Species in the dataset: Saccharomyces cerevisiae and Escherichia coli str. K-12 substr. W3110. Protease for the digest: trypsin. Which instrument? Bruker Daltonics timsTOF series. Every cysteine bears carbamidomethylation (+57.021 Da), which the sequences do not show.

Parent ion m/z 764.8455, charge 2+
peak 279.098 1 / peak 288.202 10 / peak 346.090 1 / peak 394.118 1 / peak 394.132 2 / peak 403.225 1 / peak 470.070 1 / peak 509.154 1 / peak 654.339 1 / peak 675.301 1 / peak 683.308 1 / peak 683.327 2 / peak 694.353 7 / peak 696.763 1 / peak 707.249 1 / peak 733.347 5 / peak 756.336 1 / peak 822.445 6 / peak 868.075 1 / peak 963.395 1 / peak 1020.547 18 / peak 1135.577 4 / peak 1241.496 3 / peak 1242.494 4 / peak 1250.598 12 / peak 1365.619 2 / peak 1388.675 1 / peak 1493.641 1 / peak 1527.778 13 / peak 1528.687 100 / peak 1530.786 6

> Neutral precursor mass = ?
1527.676 Da, where the mass equals 2 times (m/z − 1.00728).

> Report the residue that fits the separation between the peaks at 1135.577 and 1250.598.
That is a gap of 115.021, so it matches aspartate (D) (residue mass 115.027).

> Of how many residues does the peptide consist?
Length: 12 residues.

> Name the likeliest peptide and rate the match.
YDDDPTKYQDLR
Posterior probability: 0.99

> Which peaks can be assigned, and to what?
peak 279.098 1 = b2 / peak 288.202 10 = y2 / peak 346.090 1 = internal DDD / peak 394.118 1 = b3 / peak 394.132 2 = ? / peak 403.225 1 = y3 / peak 470.070 1 = ? / peak 509.154 1 = b4 / peak 654.339 1 = ? / peak 675.301 1 = ? / peak 683.308 1 = ? / peak 683.327 2 = y11++ / peak 694.353 7 = y5 / peak 696.763 1 = ? / peak 707.249 1 = b6 / peak 733.347 5 = internal PTKYQD / peak 756.336 1 = precursor-NH3++ / peak 822.445 6 = y6 / peak 868.075 1 = ? / peak 963.395 1 = ? / peak 1020.547 18 = y8 / peak 1135.577 4 = y9 / peak 1241.496 3 = b10 / peak 1242.494 4 = b10 isotope / peak 1250.598 12 = y10 / peak 1365.619 2 = y11 / peak 1388.675 1 = ? / peak 1493.641 1 = ? / peak 1527.778 13 = ? / peak 1528.687 100 = precursor / peak 1530.786 6 = ?

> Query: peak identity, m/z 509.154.
The peak at m/z 509.154 belongs to b4, i.e. the first 4 residues (YDDD), charge 1+.

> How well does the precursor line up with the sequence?
Calculation gives m/z 764.8494, hence an error of -5.0 ppm.